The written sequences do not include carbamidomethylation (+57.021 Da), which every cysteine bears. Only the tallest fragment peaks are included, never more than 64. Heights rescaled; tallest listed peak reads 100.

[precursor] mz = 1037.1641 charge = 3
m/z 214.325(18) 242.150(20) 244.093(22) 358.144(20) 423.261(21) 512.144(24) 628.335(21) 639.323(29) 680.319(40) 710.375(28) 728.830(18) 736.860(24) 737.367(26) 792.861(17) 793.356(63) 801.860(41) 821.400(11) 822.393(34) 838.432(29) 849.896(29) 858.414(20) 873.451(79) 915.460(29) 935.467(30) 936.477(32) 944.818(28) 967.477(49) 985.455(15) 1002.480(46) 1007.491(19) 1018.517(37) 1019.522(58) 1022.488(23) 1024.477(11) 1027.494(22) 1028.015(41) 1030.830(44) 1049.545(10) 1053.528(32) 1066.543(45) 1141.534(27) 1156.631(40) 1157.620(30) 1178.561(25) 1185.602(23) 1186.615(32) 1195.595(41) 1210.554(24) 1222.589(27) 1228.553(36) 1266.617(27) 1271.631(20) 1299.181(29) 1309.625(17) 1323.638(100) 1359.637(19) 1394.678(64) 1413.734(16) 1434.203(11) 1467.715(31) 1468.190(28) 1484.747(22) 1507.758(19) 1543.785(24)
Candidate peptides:
- QDPSTLIHHESPMELAGAEVEQATDYIK | 90%
Modified residues: none
Theoretical neutral mass: 3108.4710 Da
Precursor mass error: -0.2 ppm
Bonds covered: 12 of 27
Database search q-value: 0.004
Observed mass: 3108.470 Da
Peak labels:
y12	1323.638
y13	1394.678
b14-NH3++	793.356
y8	967.477
y9	1066.543
y10	1195.595
b14++	801.860
b11-NH3	1228.553
y7	838.432
b15-NH3++	849.896
y5	639.323
y6	710.375
y11	1266.617
b10-NH3	1141.534
y10-NH3	1178.561
b19++	1022.488
b2	244.093
y3	423.261
internal PME	358.144
b15++	858.414
internal LAG	242.150
y14	1507.758
b13-NH3++	728.830
b14-H2O++	792.861
y7-NH3	821.400

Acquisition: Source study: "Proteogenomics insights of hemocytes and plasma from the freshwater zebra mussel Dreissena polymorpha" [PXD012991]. Organism of origin: Dreissena polymorpha. Proteogenomic study of zebra mussel hemolymph combining RNA-seq-derived protein databases with shotgun proteomics to discover immune proteins in hemocytes and plasma. Four hemolymph-derived protein samples were analysed. Digested with trypsin. Spectrometer: Q Exactive.